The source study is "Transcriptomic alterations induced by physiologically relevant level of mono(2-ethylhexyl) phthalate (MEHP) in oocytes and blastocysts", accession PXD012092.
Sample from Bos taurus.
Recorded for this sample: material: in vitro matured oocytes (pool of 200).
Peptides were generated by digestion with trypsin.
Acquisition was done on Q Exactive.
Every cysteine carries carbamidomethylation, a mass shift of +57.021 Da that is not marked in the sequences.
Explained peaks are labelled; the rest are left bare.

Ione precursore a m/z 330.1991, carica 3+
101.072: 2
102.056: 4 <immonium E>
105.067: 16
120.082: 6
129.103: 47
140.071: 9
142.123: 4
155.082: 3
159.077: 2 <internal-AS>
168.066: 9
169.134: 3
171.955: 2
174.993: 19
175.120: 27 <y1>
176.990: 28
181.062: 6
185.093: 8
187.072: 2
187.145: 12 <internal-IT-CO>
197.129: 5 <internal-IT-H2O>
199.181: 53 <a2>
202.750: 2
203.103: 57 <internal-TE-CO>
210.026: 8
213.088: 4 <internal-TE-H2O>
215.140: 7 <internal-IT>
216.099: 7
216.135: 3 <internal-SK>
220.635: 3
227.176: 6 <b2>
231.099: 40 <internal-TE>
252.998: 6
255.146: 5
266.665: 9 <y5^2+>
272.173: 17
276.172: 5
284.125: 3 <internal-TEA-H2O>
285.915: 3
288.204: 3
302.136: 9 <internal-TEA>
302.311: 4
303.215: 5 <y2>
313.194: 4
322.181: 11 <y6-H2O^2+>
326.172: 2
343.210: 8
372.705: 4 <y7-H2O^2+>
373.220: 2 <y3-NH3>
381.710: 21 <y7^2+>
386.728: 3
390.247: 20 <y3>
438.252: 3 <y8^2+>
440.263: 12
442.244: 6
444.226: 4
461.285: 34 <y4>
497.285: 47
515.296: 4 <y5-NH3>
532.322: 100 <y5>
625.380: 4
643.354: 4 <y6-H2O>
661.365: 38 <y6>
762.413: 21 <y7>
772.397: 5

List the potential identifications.
* LITEAASKR (confidence 0.99)

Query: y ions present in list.
y1, y2, y3, y4, y5, y6, y7 and y8.